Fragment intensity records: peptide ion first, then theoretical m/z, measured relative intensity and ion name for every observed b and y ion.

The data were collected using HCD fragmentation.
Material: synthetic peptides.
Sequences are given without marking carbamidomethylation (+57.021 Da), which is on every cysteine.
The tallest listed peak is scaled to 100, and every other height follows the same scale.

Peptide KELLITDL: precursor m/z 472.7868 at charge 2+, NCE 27
132.10=68 (y1)
247.13=84 (y2)
258.14=10 (b2)
299.20=2 (b5 2+)
348.18=38 (y3)
349.73=4 (b6 2+)
371.23=23 (b3)
461.26=7 (y4)
484.31=63 (b4)
574.34=1 (y5)
597.40=88 (b5)
698.44=42 (b6)
813.47=100 (b7)

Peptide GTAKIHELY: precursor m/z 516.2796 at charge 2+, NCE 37
159.08=33 (b2)
182.08=75 (y1)
230.11=2 (b3)
295.17=29 (y2)
304.68=84 (b6 2+)
358.21=11 (b4)
369.20=95 (b7 2+)
401.73=2 (y6 2+)
425.74=11 (b8 2+)
437.25=6 (y7 2+)
471.29=33 (b5)
487.77=3 (y8 2+)
561.27=23 (y4)
608.35=100 (b6)
674.35=8 (y5)
737.39=55 (b7)
802.45=11 (y6)
850.48=5 (b8)
873.48=13 (y7)

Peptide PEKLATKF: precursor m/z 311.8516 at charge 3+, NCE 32
166.09=77 (y1)
178.10=4 (b3 2+)
227.10=100 (b2)
234.64=6 (b4 2+)
294.18=95 (y2)
320.69=2 (b6 2+)
354.23=11 (y6 2+)
355.20=38 (b3)
384.73=5 (b7 2+)
395.23=41 (y3)
466.27=34 (y4)
468.28=14 (b4)
539.32=5 (b5)
579.35=15 (y5)
640.37=2 (b6)

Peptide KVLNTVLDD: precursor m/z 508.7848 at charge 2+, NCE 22
134.04=32 (y1)
228.17=9 (b2)
249.07=100 (y2)
328.21=13 (b6 2+)
341.25=18 (b3)
362.16=39 (y3)
384.75=7 (b7 2+)
442.27=12 (b8 2+)
455.30=6 (b4)
461.22=7 (y4)
556.35=10 (b5)
562.27=5 (y5)
655.41=62 (b6)
676.31=8 (y6)
768.50=87 (b7)
883.52=34 (b8)